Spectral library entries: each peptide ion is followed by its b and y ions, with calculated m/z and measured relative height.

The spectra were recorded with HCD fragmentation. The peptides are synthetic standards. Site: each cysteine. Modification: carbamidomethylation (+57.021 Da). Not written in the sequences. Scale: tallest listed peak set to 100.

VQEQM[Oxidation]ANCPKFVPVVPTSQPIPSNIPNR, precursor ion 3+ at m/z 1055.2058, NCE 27
175.119 2 y1
228.134 8 b2
357.177 3 b3
386.215 20 y3
399.217 6 y7^2+
485.235 2 b4
499.299 2 y4
504.285 6 y9^2+
568.315 1 y10^2+
611.831 1 y11^2+
613.342 2 y5
632.271 3 b5
675.302 7 b11^2+
700.374 2 y6
703.308 3 b6
710.881 69 y13^2+
724.837 11 b12^2+
760.415 12 y14^2+
773.363 6 b13^2+
797.426 57 y7
817.351 5 b7
822.897 16 b14^2+
858.476 14 y16^2+
872.431 20 b15^2+
910.510 5 y8
920.958 1 b16^2+
971.482 1 b17^2+
977.382 8 b8
1007.563 100 y9
1079.027 5 b19^2+
1094.118 2 y20^2+
1127.553 1 b20^2+
1135.622 9 y10
1174.133 2 y21^2+
1184.095 1 b21^2+
1202.529 1 b10
1222.654 9 y11
1231.155 1 y22^2+
1266.673 2 y23^2+
1323.702 6 y12
1340.191 1 y24^2+
1349.598 4 b11
1389.701 1 b25^2+
1404.220 1 y25^2+
1420.754 63 y13
1448.666 22 b12
1468.741 4 y26^2+
1519.823 4 y14
1545.719 1 b13
1618.891 1 y15
1644.787 6 b14
1715.944 8 y16
1743.856 23 b15

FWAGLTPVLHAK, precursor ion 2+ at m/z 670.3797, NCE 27
147.113 3 y1
218.150 4 y2
334.155 57 b2
355.209 10 y3
405.192 13 b3
462.214 8 b4
468.287 6 y9^2+
468.293 6 y4
503.806 5 y10^2+
575.298 6 b5
596.846 8 y11^2+
664.414 40 y6
676.345 4 b6
765.462 38 y7
878.546 10 y8
935.567 48 y9
985.551 1 b9
1006.604 100 y10
1122.609 2 b10
1192.684 1 y11
1193.647 2 b11

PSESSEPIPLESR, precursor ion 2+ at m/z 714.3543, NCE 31
175.119 9 y1
185.092 19 b2
262.151 15 y2
314.135 16 b3
391.194 3 y3
401.167 15 b4
488.199 4 b5
601.330 52 y5
617.241 17 b6
811.467 100 y7
827.378 8 b8
940.510 16 y8
1027.542 21 y9
1114.574 20 y10
1243.616 13 y11
1330.649 18 y12

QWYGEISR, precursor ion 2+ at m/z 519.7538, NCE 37
175.119 19 y1
262.151 15 y2
315.145 3 b2
362.685 1 y6^2+
375.235 30 y3
478.208 1 b3
504.278 15 y4
561.299 99 y5
724.362 100 y6
864.389 1 b7
910.442 7 y7

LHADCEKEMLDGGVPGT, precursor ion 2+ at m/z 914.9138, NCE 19
251.150 7 b2
274.140 100 y3
322.187 2 b3
373.208 2 y4
437.214 2 b4
487.251 2 y6
597.245 1 b5
602.278 1 y7
614.278 1 b10^2+
671.792 1 b11^2+
715.362 1 y8
726.288 2 b6
728.813 11 b13^2+
778.348 57 b14^2+
826.874 4 b15^2+
854.383 2 b7
855.385 6 b16^2+
858.372 2 y16^2+
983.425 1 b8
1103.540 1 y11
1114.466 2 b9
1227.550 4 b10
1342.577 4 b11
1392.613 1 y13
1399.598 1 b12
1456.620 2 b13
1507.640 1 y14
1555.688 65 b14
1578.677 3 y15

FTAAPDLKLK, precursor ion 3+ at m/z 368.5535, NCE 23
147.113 6 y1
249.123 14 b2
251.192 25 y4^2+
260.197 4 y2
320.160 3 b3
357.231 100 y6^2+
388.292 3 y3
391.198 5 b4
392.750 20 y7^2+
428.269 18 y8^2+
478.792 15 y9^2+
501.376 4 y4
616.403 4 y5
713.456 34 y6
784.493 10 y7

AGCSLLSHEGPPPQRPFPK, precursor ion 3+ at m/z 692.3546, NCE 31
129.066 14 b2
147.113 27 y1
244.166 24 y2
289.096 26 b3
376.129 4 b4
483.780 16 y8^2+
488.287 6 y4
489.213 6 b5
532.306 25 y9^2+
555.256 5 b11^2+
560.817 18 y10^2+
693.867 35 y12^2+
737.383 76 y13^2+
793.926 80 y14^2+
826.388 4 b8
850.468 42 y15^2+
869.499 46 y7
893.984 100 y16^2+
916.449 19 b17^2+
955.430 7 b9
966.552 44 y8
973.999 25 y17^2+
1002.510 24 y18^2+
1012.452 31 b10
1063.605 19 y9
1120.626 31 y10
1249.669 12 y11

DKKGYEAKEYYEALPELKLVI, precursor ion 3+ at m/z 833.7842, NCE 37
132.102 25 y1
231.170 31 y2
244.129 66 b2
372.224 37 b3
406.268 32 y7^2+
429.246 19 b4
472.349 44 y4
525.267 24 b9^2+
585.433 17 y5
592.309 27 b5
606.798 28 b10^2+
688.330 32 b11^2+
714.476 8 y6
721.352 36 b6
752.851 43 b12^2+
788.370 100 b13^2+
792.389 35 b7
811.529 74 y7
844.912 91 b14^2+
893.438 8 b15^2+
920.484 27 b8
924.613 8 y8
957.960 33 b16^2+
1014.502 15 b17^2+
1049.526 21 b9
1212.589 20 b10

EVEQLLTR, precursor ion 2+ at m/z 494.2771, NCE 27
175.119 15 y1
229.118 21 b2
251.671 2 y4^2+
276.167 63 y2
315.700 4 y5^2+
358.161 3 b3
380.222 4 y6^2+
389.251 86 y3
429.756 2 y7^2+
486.219 2 b4
502.335 72 y4
599.304 2 b5
630.393 59 y5
759.436 100 y6
858.504 4 y7

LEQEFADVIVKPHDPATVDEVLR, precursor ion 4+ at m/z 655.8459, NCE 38
175.119 28 y1
243.134 50 b2
288.203 8 y2
371.193 10 b3
387.271 18 y3
500.277 8 y9^2+
516.314 49 y4
626.320 14 y11^2+
631.341 59 y5
674.846 33 y12^2+
718.341 3 b6
730.409 32 y6
738.894 14 y13^2+
788.428 11 y14^2+
831.457 44 y7
833.368 2 b7
844.970 10 y15^2+
894.504 6 y16^2+
902.494 21 y8
932.436 2 b8
952.018 7 y17^2+
987.536 6 y18^2+
999.547 100 y9
1061.071 4 y19^2+
1114.574 18 y10
1251.633 7 y11
1348.686 43 y12
1476.781 4 y13